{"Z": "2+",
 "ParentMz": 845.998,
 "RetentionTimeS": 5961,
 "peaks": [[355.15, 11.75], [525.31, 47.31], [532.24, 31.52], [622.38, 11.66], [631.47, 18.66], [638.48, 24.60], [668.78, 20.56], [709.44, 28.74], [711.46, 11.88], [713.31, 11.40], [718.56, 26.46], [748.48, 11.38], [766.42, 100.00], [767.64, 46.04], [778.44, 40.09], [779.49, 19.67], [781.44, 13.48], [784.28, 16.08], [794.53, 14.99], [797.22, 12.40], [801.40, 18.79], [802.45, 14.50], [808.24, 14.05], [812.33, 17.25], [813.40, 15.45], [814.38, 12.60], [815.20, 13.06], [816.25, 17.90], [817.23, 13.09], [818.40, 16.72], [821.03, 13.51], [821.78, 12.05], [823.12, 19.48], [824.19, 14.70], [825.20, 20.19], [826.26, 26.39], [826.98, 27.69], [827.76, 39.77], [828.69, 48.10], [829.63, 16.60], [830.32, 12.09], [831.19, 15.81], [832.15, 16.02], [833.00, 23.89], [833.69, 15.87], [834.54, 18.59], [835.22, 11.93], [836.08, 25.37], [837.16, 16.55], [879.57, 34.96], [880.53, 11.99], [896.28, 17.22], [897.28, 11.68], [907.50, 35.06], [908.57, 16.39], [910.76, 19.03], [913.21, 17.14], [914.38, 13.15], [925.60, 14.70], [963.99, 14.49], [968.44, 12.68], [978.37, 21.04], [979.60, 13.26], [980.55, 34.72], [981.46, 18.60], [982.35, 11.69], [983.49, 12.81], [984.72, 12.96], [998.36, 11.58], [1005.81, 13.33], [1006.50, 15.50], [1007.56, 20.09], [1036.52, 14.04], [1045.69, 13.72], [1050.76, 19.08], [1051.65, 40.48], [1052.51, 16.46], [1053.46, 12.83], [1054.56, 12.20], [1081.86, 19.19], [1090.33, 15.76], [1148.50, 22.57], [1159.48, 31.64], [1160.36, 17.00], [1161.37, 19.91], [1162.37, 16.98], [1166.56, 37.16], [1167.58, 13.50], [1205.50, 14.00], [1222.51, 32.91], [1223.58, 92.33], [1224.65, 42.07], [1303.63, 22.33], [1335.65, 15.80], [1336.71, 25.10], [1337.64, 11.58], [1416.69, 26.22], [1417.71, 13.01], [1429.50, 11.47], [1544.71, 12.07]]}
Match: GVVVLGDATLGAIHIQK
Probability: 0.99
Formula: C76H131N21O22 | Theoretical neutral mass: 1689.9778 Da | Intensity explained: 38% | Protein's organism: Pisum sativum | Order not fixed by the main ion series: G1-V3, I13-H14
Identified fragments: b4 (355.15), y4 or b6 (525.31), b7-H2O (622.38), y5 (638.48), y6 (709.44), b8 (711.46), y14²⁺ (718.56), y7-H2O (748.48), y7 (766.42), b9 (812.33), y8 (879.57), y8 iso1 (880.53), b10-H2O (907.50), b10-H2O iso1 (908.57), b10 (925.60), y9 (980.55), y9 iso1 (981.46), y10 (1051.65), y10 iso1 (1052.51), y11 (1166.56), y11 iso1 (1167.58), y12 (1223.58), y12 iso1 (1224.65), b14 (1303.63), y13 (1336.71), y13 iso1 (1337.64), b15 (1416.69), b15 iso1 (1417.71), b16 (1544.71)

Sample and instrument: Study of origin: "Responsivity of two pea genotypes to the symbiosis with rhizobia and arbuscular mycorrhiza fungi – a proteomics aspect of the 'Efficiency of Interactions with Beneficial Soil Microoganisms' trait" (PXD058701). Source species: Lathyrus oleraceus. Experimental condition: strain: k-3358 (low responsive); material: root; treatment: Rhizobium leguminosarum bv. viciae RCAM 1026 + arbuscular mycorrhizal fungi; time: 4 weeks growth; medium: non-sterile soil. The proteins underwent trypsin digestion. Instrument: LTQ Orbitrap; fragmentation: CID. Fragment tolerance: 0.5 m/z.